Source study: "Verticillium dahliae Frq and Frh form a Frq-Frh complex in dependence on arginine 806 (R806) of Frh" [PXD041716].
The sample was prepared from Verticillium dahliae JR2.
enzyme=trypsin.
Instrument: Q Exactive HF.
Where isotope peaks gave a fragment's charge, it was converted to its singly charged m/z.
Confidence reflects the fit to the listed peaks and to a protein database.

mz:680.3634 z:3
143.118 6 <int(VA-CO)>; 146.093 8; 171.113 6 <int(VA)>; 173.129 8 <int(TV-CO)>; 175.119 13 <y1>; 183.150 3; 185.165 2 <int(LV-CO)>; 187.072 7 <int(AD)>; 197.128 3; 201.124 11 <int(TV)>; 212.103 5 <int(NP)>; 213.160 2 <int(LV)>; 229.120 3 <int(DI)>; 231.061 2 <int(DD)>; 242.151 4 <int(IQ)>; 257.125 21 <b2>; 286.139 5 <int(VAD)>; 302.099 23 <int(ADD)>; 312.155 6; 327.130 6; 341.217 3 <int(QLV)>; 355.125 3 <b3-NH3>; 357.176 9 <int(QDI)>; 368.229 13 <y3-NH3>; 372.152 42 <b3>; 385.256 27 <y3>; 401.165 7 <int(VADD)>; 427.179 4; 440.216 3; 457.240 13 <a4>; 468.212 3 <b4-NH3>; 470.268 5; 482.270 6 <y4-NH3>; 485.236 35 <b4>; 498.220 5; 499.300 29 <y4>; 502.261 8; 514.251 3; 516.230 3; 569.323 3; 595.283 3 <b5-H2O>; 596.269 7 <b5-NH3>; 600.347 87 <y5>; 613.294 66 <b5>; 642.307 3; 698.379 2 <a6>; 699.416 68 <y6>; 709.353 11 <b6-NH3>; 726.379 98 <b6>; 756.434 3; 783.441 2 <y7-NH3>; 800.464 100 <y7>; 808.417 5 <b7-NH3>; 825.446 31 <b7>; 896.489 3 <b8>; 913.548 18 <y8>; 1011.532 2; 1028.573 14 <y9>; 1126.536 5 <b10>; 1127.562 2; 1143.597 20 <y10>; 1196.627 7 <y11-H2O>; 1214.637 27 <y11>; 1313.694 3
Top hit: [Carbamidomethyl]-AQDIQLVADDLTVTNPIR - 0.70
Observed mass: 2038.068 Da